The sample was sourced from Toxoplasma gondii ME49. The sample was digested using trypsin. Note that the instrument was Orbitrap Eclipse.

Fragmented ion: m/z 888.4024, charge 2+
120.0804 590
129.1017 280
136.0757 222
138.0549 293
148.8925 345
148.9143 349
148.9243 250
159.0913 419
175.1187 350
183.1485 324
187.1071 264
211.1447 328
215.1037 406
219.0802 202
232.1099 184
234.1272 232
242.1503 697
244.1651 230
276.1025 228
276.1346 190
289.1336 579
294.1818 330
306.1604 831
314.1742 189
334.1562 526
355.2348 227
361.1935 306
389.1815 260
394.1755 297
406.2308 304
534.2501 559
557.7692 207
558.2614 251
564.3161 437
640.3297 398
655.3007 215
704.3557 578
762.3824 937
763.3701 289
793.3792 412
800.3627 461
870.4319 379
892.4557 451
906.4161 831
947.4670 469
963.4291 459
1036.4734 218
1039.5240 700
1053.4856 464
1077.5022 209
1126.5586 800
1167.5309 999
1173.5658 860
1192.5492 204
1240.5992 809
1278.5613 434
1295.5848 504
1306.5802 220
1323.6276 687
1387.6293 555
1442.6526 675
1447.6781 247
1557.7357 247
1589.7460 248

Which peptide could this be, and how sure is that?
WFFQNFSDGLSNGEK
Assignment confidence: 99%

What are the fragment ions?
mz,ion
534.2501,y5
704.3557,y7 +GL
906.4161,y9 +SD
1053.4856,y10 +F
1167.5309,y11 +N
1295.5848,y12 +Q
1442.6526,y13 +F
334.1562,b2 +WF
129.1017,y1-H2O
1278.5613,y12-NH3
306.1604,a2
120.0804,imm F
159.0913,imm W
Probably co-isolated: GAIIC[Carbamidomethyl]VGSGASEIASDPLYC[Carbamidomethyl]AYSATK [z=3] - b3 242.1503, b4 355.2348, y4 406.2308, y6 640.3297, y7 800.3627, y8 963.4291, y10 1173.5658